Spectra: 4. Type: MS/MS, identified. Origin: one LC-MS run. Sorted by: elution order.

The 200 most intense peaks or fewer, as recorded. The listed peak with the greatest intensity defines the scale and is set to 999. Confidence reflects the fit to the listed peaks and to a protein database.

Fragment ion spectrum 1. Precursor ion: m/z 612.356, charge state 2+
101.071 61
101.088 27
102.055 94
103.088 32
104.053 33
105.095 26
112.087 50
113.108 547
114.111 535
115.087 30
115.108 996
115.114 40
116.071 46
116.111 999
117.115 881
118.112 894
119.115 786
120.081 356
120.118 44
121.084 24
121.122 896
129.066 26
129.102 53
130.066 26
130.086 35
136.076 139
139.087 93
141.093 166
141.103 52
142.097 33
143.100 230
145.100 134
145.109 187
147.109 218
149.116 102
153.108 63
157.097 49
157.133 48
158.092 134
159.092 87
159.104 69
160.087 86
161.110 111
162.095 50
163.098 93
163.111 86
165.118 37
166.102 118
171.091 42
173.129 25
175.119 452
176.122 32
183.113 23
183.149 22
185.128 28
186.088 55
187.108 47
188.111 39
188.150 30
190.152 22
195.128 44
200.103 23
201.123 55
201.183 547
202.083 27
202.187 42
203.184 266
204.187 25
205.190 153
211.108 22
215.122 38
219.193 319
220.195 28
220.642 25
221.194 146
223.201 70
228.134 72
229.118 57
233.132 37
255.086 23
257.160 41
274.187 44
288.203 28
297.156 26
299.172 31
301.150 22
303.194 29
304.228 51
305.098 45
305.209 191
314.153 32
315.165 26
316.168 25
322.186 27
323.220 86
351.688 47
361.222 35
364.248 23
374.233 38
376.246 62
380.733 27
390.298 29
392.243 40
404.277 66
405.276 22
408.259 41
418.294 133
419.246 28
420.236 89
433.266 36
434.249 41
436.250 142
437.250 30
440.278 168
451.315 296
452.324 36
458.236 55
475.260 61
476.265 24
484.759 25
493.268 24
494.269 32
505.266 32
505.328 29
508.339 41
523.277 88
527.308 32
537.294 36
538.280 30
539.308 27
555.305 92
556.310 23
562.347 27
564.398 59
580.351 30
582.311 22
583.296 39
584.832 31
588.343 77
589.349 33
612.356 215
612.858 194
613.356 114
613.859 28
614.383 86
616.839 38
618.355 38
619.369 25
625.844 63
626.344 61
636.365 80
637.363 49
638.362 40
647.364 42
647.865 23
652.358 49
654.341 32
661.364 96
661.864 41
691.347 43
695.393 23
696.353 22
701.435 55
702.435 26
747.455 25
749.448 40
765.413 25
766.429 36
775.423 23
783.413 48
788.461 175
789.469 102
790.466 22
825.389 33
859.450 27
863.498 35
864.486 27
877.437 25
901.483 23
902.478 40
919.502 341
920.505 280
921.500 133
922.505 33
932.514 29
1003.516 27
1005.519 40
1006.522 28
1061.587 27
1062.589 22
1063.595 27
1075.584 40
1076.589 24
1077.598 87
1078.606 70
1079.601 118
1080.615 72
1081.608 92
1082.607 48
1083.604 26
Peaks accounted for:
104.053 → M immonium
112.087 → R-NH3 immonium
113.108 → reporter ion
114.111 → reporter ion
115.108 → reporter ion
115.114 → reporter ion
116.111 → reporter ion
117.115 → reporter ion
118.112 → reporter ion
119.115 → reporter ion
120.118 → reporter ion
121.122 → reporter ion
158.092 → y1-NH3
175.119 → y1
176.122 → y1 isotope
257.160 → y2-NH3
274.187 → y2
305.209 → cleaved tag
361.222 → y3
408.259 → a1
436.250 → b1
437.250 → b1 isotope
458.236 → y4-NH3
475.260 → y4
476.265 → y4 isotope
505.266 → b2-H2O
523.277 → b2
588.343 → y5
589.349 → y5 isotope
612.356 → precursor++
612.858 → precursor++ isotope
613.356 → precursor++ 2nd isotope
613.859 → precursor++ 3rd isotope
618.355 → b3-H2O
636.365 → b3
637.363 → b3 isotope
638.362 → b3 2nd isotope
701.435 → y6
702.435 → y6 isotope
749.448 → b4
788.461 → y7
789.469 → y7 isotope
790.466 → y7 2nd isotope
863.498 → b5
932.514 → b6-H2O
Proposed peptide: [+304.2054]-MSILNSVR (prob. 0.99)

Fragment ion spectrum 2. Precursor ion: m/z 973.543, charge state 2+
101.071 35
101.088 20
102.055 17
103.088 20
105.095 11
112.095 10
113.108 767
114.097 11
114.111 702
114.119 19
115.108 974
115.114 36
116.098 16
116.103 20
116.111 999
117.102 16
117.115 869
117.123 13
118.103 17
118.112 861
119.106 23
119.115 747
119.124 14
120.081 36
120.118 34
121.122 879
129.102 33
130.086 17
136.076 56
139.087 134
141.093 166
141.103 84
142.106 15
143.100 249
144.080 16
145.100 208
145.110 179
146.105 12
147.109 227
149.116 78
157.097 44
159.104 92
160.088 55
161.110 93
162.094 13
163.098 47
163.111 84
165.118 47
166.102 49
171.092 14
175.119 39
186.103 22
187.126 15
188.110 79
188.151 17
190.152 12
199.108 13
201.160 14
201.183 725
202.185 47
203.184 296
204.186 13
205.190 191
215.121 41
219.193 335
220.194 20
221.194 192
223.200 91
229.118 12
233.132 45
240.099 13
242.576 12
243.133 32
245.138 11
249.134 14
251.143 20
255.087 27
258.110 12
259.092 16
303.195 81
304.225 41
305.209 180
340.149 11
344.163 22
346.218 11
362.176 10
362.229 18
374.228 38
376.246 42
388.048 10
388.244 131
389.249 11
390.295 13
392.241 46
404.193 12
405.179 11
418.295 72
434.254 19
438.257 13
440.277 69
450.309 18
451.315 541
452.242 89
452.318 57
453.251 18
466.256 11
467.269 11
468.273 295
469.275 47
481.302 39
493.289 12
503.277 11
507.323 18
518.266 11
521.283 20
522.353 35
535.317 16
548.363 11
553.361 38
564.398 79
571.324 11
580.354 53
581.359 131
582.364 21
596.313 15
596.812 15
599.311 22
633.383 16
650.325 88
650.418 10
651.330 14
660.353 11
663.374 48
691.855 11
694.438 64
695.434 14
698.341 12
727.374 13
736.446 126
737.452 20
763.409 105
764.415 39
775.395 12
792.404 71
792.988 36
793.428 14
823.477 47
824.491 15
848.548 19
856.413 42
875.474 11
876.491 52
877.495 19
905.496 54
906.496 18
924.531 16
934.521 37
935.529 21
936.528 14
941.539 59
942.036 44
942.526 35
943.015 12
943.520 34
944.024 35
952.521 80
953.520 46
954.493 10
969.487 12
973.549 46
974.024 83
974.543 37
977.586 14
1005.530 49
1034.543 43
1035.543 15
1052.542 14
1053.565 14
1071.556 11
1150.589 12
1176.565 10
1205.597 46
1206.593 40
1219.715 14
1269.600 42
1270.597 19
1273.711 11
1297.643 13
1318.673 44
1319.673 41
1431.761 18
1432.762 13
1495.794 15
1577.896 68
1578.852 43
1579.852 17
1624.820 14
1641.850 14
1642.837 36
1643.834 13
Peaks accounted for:
101.071 → Q immonium
102.055 → E immonium
113.108 → reporter ion
114.111 → reporter ion
114.119 → reporter ion
115.108 → reporter ion
115.114 → reporter ion
116.103 → reporter ion
116.111 → reporter ion
117.102 → reporter ion
117.115 → reporter ion
118.103 → reporter ion
118.112 → reporter ion
119.106 → reporter ion
119.115 → reporter ion
120.118 → reporter ion
121.122 → reporter ion
305.209 → cleaved tag
451.315 → y1
452.242 → b1
452.318 → y1 isotope
535.317 → b2-CH4SO
564.398 → y2
571.324 → a2
599.311 → b2
663.374 → b3-CH4SO
727.374 → b3
848.548 → y5
856.413 → b4
905.496 → b5-CH4SO
906.496 → b5-CH4SO isotope
941.539 → precursor-CH4SO++
942.036 → precursor-CH4SO++ isotope
969.487 → b5
977.586 → y6
1034.543 → b6-CH4SO
1035.543 → b6-CH4SO isotope
1205.597 → b8-CH4SO
1206.593 → b8-CH4SO isotope
1219.715 → y8
1269.600 → b8
1270.597 → b8 isotope
1431.761 → b10-CH4SO
1432.762 → b10-CH4SO isotope
Proposed peptide: [+304.2054]-M[+15.9949]FQELEGNLIK[+304.2054] (prob. 0.90)

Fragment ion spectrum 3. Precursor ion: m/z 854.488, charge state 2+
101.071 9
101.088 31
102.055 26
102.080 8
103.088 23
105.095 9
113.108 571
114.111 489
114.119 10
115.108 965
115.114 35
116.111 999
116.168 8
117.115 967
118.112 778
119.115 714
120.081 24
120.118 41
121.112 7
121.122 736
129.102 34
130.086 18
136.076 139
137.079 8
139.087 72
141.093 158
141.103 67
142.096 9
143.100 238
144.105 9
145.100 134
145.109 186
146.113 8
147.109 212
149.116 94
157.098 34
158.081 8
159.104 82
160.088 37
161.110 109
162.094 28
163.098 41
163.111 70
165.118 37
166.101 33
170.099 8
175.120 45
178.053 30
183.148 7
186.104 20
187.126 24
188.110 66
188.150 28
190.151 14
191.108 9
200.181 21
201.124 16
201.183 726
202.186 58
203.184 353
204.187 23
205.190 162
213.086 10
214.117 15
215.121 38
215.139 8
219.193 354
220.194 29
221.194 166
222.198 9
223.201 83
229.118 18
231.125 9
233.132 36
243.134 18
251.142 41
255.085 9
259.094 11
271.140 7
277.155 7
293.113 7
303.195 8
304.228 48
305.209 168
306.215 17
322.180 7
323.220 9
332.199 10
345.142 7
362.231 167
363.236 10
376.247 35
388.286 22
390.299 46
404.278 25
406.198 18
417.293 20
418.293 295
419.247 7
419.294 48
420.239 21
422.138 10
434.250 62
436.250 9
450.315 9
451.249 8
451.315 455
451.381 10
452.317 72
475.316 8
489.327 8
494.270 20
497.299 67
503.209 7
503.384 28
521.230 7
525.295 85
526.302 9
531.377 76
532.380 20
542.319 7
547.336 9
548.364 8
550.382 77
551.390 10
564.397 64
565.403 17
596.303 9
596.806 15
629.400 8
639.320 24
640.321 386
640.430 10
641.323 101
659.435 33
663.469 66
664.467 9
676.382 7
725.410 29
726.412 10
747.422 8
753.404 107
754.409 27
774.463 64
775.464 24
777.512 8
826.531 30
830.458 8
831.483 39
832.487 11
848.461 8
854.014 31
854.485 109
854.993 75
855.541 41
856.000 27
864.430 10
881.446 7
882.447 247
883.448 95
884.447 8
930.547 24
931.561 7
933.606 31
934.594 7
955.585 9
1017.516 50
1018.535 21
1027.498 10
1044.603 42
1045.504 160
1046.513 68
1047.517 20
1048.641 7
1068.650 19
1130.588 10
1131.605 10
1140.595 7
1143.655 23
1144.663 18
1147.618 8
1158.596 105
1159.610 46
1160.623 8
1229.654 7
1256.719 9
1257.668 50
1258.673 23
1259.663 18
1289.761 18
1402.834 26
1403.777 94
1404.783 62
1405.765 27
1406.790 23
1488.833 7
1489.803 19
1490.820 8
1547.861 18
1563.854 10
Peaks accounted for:
102.055 → E immonium
113.108 → reporter ion
114.111 → reporter ion
114.119 → reporter ion
115.108 → reporter ion
115.114 → reporter ion
116.111 → reporter ion
117.115 → reporter ion
118.112 → reporter ion
119.115 → reporter ion
120.118 → reporter ion
121.112 → reporter ion
121.122 → reporter ion
136.076 → Y immonium
137.079 → Y immonium isotope
305.209 → cleaved tag
306.215 → cleaved tag isotope
362.231 → b1
363.236 → b1 isotope
406.198 → int. IEY
451.315 → y1
452.317 → y1 isotope
497.299 → a2
525.295 → b2
526.302 → b2 isotope
550.382 → y2
551.390 → y2 isotope
640.321 → b3
641.323 → b3 isotope
663.469 → y3
664.467 → y3 isotope
725.410 → a4
726.412 → a4 isotope
753.404 → b4
754.409 → b4 isotope
826.531 → y4
854.485 → precursor++
854.993 → precursor++ isotope
864.430 → b5-H2O
882.447 → b5
883.448 → b5 isotope
884.447 → b5 2nd isotope
955.585 → y5
1017.516 → a6
1027.498 → b6-H2O
1045.504 → b6
1046.513 → b6 isotope
1047.517 → b6 2nd isotope
1068.650 → y6
1140.595 → b7-H2O
1158.596 → b7
1257.668 → b8
1258.673 → b8 isotope
Proposed peptide: [+304.2054]-GYDIEYLVK[+304.2054] (prob. 0.99)

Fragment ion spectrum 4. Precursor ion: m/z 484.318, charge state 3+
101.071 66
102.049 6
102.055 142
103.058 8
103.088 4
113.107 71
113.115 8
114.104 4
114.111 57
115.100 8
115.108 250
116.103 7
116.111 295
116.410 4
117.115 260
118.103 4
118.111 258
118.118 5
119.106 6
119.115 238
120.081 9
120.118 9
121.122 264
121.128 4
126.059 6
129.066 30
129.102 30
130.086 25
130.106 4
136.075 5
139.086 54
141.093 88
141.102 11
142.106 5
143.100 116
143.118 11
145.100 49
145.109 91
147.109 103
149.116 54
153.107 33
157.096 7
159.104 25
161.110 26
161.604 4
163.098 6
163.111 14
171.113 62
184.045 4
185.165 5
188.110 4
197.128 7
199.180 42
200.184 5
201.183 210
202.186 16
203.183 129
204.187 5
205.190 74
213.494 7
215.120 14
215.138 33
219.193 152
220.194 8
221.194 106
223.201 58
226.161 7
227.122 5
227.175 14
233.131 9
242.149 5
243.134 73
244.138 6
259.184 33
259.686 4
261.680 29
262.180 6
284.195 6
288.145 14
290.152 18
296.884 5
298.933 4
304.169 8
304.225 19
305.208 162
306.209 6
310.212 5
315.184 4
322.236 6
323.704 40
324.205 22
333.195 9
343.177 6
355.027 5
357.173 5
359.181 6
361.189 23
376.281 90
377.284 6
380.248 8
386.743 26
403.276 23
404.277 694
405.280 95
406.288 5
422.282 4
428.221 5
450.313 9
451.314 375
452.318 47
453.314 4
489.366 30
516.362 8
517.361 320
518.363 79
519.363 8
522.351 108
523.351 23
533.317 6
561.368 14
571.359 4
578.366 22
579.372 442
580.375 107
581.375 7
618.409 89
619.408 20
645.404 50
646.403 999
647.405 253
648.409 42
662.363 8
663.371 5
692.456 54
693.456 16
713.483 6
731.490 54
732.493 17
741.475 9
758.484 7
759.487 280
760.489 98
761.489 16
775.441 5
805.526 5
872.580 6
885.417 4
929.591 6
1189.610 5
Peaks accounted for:
101.071 → int. GA-CO
102.055 → E immonium
103.058 → E immonium isotope
113.107 → reporter ion
113.115 → reporter ion
114.104 → reporter ion
114.111 → reporter ion
115.108 → reporter ion
116.103 → reporter ion
116.111 → reporter ion
117.115 → reporter ion
118.103 → reporter ion
118.111 → reporter ion
118.118 → reporter ion
119.106 → reporter ion
119.115 → reporter ion
120.118 → reporter ion
121.122 → reporter ion
129.066 → int. GA
143.118 → int. LG-CO
171.113 → int. LG
199.180 → int. LL-CO
200.184 → int. LL-CO isotope
215.138 → int. IE-CO
226.161 → y1++
227.175 → int. LL
242.149 → int. LGA
243.134 → int. IE
244.138 → int. IE isotope
261.680 → y2++
262.180 → y2++ isotope
284.195 → int. LLG
305.208 → cleaved tag
306.209 → cleaved tag isotope
376.281 → a1
377.284 → a1 isotope
403.276 → y5++
404.277 → b1
405.280 → b1 isotope
451.314 → y1
452.318 → y1 isotope
489.366 → a2
517.361 → b2
518.363 → b2 isotope
519.363 → b2 2nd isotope
522.351 → y2
523.351 → y2 isotope
579.372 → y3
580.375 → y3 isotope
581.375 → y3 2nd isotope
618.409 → a3
619.408 → a3 isotope
646.403 → b3
647.405 → b3 isotope
648.409 → b3 2nd isotope
692.456 → y4
693.456 → y4 isotope
731.490 → a4
732.493 → a4 isotope
741.475 → b4-H2O
759.487 → b4
760.489 → b4 isotope
761.489 → b4 2nd isotope
929.591 → b6
Proposed peptide: [+304.2054]-VIELLGAK[+304.2054] (prob. 0.99)

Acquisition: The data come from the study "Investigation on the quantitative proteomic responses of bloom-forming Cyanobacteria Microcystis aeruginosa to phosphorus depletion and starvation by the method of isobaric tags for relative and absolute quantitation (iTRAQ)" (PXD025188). The biological source of the sample is Microcystis aeruginosa. Sample conditions: strain: FACHB-905; material: cells; medium: BG-11 with varied phosphorus; time: 7 days; mixed conditions: phosphorus 5.4 mg/L (2 replicates), 0.054 mg/L (3 replicates), 0 mg/L (3 replicates); fraction: SCX fraction 6. Proteins were subjected to digestion with trypsin. Instrument: Q Exactive HF; fragmentation: HCD.